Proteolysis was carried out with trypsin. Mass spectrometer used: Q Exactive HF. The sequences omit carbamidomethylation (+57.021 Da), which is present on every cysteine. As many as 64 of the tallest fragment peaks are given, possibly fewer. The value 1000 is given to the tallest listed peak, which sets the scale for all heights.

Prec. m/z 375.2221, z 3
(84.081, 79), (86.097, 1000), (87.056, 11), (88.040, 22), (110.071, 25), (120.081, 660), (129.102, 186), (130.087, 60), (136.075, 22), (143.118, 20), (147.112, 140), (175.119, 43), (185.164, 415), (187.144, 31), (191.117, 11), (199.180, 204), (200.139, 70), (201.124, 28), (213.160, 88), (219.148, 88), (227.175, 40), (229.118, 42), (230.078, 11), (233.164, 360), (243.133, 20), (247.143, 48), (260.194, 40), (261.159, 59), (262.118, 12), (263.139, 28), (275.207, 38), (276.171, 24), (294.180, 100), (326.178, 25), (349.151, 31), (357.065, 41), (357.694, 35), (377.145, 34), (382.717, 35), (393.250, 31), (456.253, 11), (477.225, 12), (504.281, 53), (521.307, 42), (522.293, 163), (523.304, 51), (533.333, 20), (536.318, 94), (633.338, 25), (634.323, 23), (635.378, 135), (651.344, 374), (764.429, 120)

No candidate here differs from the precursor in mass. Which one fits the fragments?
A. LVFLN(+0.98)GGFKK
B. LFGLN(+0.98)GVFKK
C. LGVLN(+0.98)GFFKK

Answer A: LVFLN(+0.98)GGFKK.

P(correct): 0.99
Assignments: [(86.097, "L/I immonium"), (120.081, "F immonium"), (185.164, "a2"), (651.344, "y6"), (233.164, "int. FL-CO"), (129.102, "y1-H2O"), (147.112, "y1"), (764.429, "y7"), (536.318, "y5"), (219.148, "int. VF-CO"), (213.160, "b2"), (84.081, "K-NH3 immonium"), (130.087, "y1-NH3"), (261.159, "int. FL"), (247.143, "int. VF"), (229.118, "int. LN(+0.98)"), (275.207, "y2"), (382.717, "y7²⁺"), (377.145, "int. N(+0.98)GGF"), (201.124, "int. LN(+0.98)-CO"), (326.178, "y6²⁺"), (276.171, "int. FK"), (634.323, "y6-NH3"), (262.118, "int. GGF"), (230.078, "int. N(+0.98)GG"), (456.253, "y8²⁺")]